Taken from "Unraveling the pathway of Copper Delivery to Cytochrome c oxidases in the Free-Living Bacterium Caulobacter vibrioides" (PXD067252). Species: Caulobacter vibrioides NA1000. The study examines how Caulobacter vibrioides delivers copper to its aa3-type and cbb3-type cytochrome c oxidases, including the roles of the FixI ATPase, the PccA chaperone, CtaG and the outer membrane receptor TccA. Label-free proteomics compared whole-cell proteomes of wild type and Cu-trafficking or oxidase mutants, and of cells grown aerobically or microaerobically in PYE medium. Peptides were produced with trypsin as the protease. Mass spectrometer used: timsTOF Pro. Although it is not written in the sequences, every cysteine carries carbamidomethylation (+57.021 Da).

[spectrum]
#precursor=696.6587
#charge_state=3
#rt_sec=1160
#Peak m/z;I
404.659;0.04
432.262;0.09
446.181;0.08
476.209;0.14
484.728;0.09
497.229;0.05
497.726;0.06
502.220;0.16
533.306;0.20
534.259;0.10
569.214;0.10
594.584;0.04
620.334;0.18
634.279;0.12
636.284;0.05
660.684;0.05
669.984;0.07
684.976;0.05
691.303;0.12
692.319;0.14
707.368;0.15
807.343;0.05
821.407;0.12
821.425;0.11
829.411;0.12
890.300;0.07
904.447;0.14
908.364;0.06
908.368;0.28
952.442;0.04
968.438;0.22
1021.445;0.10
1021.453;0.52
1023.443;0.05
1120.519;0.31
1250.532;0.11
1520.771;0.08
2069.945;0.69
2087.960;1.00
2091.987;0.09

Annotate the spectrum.
432.262: y4 | 476.209: y9-NH3^2+ | 484.728: y9^2+ | 502.220: b9-H2O^2+ | 533.306: y5 | 534.259: y10^2+ | 569.214: b5 | 620.334: y6 | 634.279: b11^2+ | 691.303: b12^2+ | 707.368: y7 | 821.407: y8 | 904.447: y9-CH4SO | 908.368: b8 | 968.438: y9 | 1021.453: b9 | 1120.519: b10 | 2087.960: parent

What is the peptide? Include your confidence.
DGCVHTHTLVM[+15.9949]NSSTGTVR - confident, 99%

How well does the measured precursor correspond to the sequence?
The deviation from the calculated m/z of 696.6581 is +0.9 ppm.